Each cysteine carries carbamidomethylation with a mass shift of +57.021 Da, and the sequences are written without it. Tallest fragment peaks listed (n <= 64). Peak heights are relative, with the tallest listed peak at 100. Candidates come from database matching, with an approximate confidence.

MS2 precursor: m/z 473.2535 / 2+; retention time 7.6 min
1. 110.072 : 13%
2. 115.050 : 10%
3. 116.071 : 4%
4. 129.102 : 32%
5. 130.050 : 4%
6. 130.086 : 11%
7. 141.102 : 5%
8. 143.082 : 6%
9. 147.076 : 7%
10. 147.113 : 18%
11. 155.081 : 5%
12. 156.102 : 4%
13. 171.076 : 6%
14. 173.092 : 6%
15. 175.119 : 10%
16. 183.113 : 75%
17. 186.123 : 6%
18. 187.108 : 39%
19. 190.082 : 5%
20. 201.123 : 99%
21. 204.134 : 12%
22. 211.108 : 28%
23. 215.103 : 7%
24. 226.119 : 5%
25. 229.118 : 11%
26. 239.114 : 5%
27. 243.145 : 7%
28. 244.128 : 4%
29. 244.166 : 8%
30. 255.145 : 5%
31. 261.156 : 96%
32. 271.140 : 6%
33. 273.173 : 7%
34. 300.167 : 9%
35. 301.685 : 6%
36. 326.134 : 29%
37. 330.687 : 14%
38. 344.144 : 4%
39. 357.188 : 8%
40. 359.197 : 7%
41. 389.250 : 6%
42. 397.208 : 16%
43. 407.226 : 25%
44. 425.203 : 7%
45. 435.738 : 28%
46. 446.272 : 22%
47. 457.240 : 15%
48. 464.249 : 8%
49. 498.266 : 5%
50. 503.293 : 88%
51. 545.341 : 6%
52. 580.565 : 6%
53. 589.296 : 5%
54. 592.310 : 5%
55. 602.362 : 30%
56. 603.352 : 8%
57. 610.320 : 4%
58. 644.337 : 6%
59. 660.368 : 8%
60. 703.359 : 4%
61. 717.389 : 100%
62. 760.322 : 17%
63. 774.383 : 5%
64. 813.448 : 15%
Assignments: y6+ = 717.389 | a2+ = 201.123 | y3+ = 261.156 | y4+ = 503.293 | y2-NH3+ = 187.108 | y1-H2O+ = 129.102 | y5+ = 602.362 | b3-H2O+ = 326.134 | b2-H2O+ = 211.108 | y1+ = 147.113 | DVK(+114.04) internal = 457.240 | y2+ = 204.134 | y1-NH3+ = 130.086 | b2+ = 229.118 | GG internal = 115.050 | K(+114.04)G internal = 300.167 | parent-H2O++ = 464.249 | K(+114.04)GG internal = 357.188 | VD internal = 215.103 | y6++ = 359.197 | y3-H2O+ = 243.145 | b4-H2O+ = 425.203 | y5++ = 301.685 | y2-H2O+ = 186.123 | y3-NH3+ = 244.128 | b3+ = 344.144
Sequences that fit:
#1 EVDVK(+114.04)GGK [very strong]
Mods: a diglycine remnant of ubiquitin on K5
Error: -0.3 ppm
Measured neutral mass: 944.492 Da
Residues whose order the peaks leave open: E1-V2

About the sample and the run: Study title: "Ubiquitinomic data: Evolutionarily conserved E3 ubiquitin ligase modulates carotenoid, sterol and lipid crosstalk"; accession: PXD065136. Taxon: Phaffia rhodozyma. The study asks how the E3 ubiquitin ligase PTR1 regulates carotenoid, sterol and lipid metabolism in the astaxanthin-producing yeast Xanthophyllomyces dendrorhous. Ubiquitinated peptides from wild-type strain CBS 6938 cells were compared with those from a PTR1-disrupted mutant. Proteins were cut into peptides with trypsin. Spectra from Q Exactive HF-X, fragmentation method HCD.